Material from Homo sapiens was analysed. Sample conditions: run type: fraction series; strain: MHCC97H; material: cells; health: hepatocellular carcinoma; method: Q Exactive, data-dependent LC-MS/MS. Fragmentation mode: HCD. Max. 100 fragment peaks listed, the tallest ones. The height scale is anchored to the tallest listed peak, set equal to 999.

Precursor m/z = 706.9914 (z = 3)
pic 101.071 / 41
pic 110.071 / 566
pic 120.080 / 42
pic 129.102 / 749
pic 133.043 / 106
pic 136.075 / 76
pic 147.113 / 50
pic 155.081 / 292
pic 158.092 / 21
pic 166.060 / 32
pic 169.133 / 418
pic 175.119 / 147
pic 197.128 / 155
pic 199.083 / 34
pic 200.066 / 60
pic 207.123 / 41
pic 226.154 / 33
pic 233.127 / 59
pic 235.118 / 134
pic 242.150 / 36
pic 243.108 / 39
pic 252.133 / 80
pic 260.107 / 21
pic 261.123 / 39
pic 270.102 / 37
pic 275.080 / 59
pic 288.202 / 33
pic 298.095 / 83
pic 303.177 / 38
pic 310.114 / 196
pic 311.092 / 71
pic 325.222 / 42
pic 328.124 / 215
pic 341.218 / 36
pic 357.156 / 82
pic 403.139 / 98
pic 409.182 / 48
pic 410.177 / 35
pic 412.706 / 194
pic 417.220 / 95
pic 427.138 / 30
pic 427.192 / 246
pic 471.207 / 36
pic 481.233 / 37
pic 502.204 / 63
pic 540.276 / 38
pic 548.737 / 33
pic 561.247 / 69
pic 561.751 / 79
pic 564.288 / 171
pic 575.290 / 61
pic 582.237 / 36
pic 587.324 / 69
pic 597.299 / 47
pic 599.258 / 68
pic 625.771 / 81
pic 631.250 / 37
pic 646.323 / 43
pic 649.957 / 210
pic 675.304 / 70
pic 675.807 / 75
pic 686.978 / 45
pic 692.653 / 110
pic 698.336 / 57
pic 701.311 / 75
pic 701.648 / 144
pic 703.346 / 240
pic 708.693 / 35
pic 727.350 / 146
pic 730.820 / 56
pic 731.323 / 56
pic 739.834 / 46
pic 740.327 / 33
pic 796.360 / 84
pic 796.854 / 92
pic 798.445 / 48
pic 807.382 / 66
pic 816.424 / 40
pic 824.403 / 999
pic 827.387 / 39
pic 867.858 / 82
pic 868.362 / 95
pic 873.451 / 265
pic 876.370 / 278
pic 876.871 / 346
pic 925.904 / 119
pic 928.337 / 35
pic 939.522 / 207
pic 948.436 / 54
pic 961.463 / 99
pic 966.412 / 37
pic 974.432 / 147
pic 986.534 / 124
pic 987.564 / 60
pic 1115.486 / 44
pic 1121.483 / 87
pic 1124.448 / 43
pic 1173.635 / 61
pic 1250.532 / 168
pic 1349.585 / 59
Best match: [Carbamyl]-KPVC[Carbamidomethyl]NQVEC[Carbamidomethyl]HPYFNQR - 98%
Modifications: carbamylation on the N-terminus, carbamidomethylation on C4 and carbamidomethylation on C9 | Elemental formula: C90H135N29O27S2 | Precursor error: +0.0 ppm | Observed mass: 2117.952 Da
Peak identities:
y1: 175.12
y2: 303.18
y3: 417.22
y4: 564.29
y5: 727.35
y6: 824.40
y6++: 412.71
y7: 961.46
y7++: 481.23
y8: 1121.48
y8++: 561.25
y9: 1250.53
y9++: 625.77
y10++: 675.30
y12++: 796.36
y13++: 876.37
y14++: 925.90
y15++: 974.43
y15+++: 649.96
y1-NH3: 158.09
y6-NH3: 807.38
y11-NH3++: 730.82
y13-NH3++: 867.86
b2-NH3: 252.13
prec-NH3+++: 701.31
int. PVC[Carbamidomethyl]: 357.16
int. C[Carbamidomethyl]NQ: 403.14
int. EC[Carbamidomethyl]H: 427.14
int. VC[Carbamidomethyl]NQ: 502.20
int. PVC[Carbamidomethyl]NQ: 599.26
immonium Q: 101.07
immonium H: 110.07
immonium F: 120.08
immonium C(cam): 133.04
immonium Y: 136.08
y8++ iso1: 561.75
y10++ iso1: 675.81
prec-NH3+++ iso1: 701.65
y11-NH3++ iso1: 731.32
y13-NH3++ iso1: 868.36
y13++ iso1: 876.87